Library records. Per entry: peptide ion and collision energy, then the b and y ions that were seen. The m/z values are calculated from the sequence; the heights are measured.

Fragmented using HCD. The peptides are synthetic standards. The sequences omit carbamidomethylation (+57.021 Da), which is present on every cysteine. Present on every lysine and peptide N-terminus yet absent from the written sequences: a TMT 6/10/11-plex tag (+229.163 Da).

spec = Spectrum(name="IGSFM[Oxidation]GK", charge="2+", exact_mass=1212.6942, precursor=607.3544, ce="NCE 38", peak_list=[(343.254,100,"b1"),(376.276,32,"y1"),(400.276,38,"b2"),(433.297,66,"y2"),(487.308,54,"b3"),(580.333,5,"y3"),(634.376,34,"b4"),(727.401,2,"y4"),(781.412,3,"b5"),(814.433,2,"y5"),(838.433,3,"b6"),(871.455,11,"y6")])

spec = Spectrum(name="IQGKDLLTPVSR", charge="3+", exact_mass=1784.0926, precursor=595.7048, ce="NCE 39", peak_list=[(175.119,39,"y1"),(262.151,7,"y2"),(343.254,27,"b1"),(361.219,1,"y3"),(443.300,9,"b4^2+"),(458.272,23,"y4"),(471.313,11,"b2"),(500.813,100,"b5^2+"),(528.334,3,"b3"),(557.355,39,"b6^2+"),(559.320,11,"y5"),(613.897,45,"b7^2+"),(629.390,3,"y9^2+"),(657.901,15,"y10^2+"),(664.421,45,"b8^2+"),(672.404,9,"y6"),(712.948,9,"b9^2+"),(721.930,30,"y11^2+"),(762.482,8,"b10^2+"),(785.488,39,"y7"),(805.998,19,"b11^2+"),(900.515,5,"y8")])

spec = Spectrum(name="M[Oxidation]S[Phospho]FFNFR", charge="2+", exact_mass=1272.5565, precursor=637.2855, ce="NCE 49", peak_list=[(175.119,100,"y1"),(322.187,28,"y2"),(377.206,10,"b1"),(436.230,14,"y3"),(583.299,15,"y4"),(730.367,24,"y5")])

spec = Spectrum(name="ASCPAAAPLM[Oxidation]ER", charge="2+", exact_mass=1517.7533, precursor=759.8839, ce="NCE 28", peak_list=[(175.119,51,"y1"),(301.207,61,"b1"),(304.162,10,"y2"),(388.239,35,"b2"),(451.197,4,"y3"),(486.253,3,"y9^2+"),(548.270,94,"b3"),(645.323,8,"b4"),(661.334,21,"y5"),(716.360,25,"b5"),(732.371,12,"y6"),(787.397,44,"b6"),(803.408,11,"y7"),(858.434,100,"b7"),(874.445,4,"y8"),(971.498,46,"y9"),(1068.571,13,"b9"),(1131.529,10,"y10"),(1218.561,13,"y11"),(1344.649,9,"b11")])

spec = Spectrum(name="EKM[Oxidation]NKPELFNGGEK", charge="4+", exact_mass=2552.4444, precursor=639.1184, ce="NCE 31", peak_list=[(376.276,25,"y1"),(520.972,50,"b7^3+"),(558.667,50,"b8^3+"),(607.690,50,"b9^3+"),(619.361,100,"y4"),(645.704,50,"b10^3+"),(733.404,50,"y5"),(880.473,25,"y6")])

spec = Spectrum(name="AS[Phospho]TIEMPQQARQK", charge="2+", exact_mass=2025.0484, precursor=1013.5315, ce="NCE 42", peak_list=[(301.207,100,"b1"),(376.276,48,"y1"),(468.206,8,"b2"),(504.334,42,"y2"),(542.825,13,"y7^2+"),(608.345,14,"y8^2+"),(660.435,12,"y3"),(729.408,4,"y10^2+"),(779.932,3,"y11^2+"),(811.380,5,"b5"),(1084.642,61,"y7"),(1215.683,40,"y8"),(1344.726,19,"y9"),(1457.810,7,"y10")])

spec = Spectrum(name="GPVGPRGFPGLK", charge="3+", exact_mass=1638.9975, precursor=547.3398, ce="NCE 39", peak_list=[(287.192,29,"b1"),(322.221,46,"y4^2+"),(376.276,45,"y1"),(384.244,4,"b2"),(395.755,5,"y5^2+"),(397.248,32,"b6^2+"),(425.758,12,"b7^2+"),(483.313,40,"b3"),(489.360,15,"y2"),(499.293,11,"b8^2+"),(502.316,1,"y7^2+"),(540.334,50,"b4"),(546.381,43,"y3"),(550.843,5,"y8^2+"),(576.330,8,"b10^2+"),(579.353,10,"y9^2+"),(628.887,1,"y10^2+"),(632.872,9,"b11^2+"),(637.387,2,"b5"),(643.434,100,"y4"),(677.414,24,"y11^2+"),(790.502,6,"y5"),(793.488,1,"b6"),(847.524,14,"y6"),(997.578,2,"b8")])